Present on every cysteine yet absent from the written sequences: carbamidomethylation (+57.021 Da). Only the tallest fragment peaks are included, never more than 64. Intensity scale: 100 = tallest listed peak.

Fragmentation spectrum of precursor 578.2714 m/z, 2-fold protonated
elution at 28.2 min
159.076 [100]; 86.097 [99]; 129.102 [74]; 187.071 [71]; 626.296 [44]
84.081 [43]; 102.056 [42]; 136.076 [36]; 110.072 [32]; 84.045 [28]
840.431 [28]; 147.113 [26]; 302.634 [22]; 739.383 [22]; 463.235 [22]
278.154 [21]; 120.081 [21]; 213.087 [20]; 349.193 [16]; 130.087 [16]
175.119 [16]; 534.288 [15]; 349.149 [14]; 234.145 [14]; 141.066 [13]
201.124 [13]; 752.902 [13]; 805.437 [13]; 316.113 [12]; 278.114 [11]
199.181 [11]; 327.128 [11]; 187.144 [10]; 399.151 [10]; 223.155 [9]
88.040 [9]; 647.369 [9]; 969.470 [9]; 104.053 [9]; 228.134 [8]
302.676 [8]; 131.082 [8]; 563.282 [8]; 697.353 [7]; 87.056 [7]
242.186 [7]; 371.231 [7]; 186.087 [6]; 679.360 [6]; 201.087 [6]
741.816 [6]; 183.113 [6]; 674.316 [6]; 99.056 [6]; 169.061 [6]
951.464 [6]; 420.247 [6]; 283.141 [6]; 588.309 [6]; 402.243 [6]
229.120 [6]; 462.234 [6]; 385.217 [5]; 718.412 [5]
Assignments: {"147.113": "y1+", "278.154": "y2+", "349.193": "y3+", "463.235": "y4+", "626.296": "y5+", "739.383": "y6+", "840.431": "y7+", "969.470": "y8+", "187.071": "b2+", "316.113": "b3+", "129.102": "y1-H2O+", "130.087": "y1-NH3+", "951.464": "y8-H2O+", "169.061": "b2-H2O+", "399.151": "b4-H2O+", "88.040": "a1+", "159.076": "a2+", "186.087": "internal NA", "201.087": "internal AE", "278.114": "internal YN", "349.149": "internal YNA", "462.234": "internal LYNA", "84.045": "imm(E-H2O)", "84.081": "imm(K-NH3)", "86.097": "imm(L/I)", "87.056": "imm(N)", "102.056": "imm(E)", "104.053": "imm(M)", "136.076": "imm(Y)"}
Putative peptide: DAETLYNAMK (almost certain, 99%)
Chemical formula: C49H78N12O18S
Mass error: +0.4 ppm
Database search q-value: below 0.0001
Protein match: Annexin (EmuJ_000244000, A0A087W210)
Location: 15-24
Observed mass: 1154.528 Da
Probable second peptide in the scan: LKEPDNVESAINSVSK, charge 3, m/z 577.30; its peaks: y2+ 234.145, b2+ 242.186, b3+ 371.231, y4+ 420.247, y5+ 534.288, y6+ 647.369, b6+ 697.353, y7+ 718.412, y8+ 805.437

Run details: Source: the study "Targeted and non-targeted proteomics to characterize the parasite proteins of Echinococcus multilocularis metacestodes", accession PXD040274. The sample comes from Echinococcus multilocularis. Recorded for this sample: material: metacestode vesicle tissue; method: nanoLC C18, Q Exactive, data-dependent label-free. Proteins were subjected to digestion with trypsin. Fragmentation method: HCD.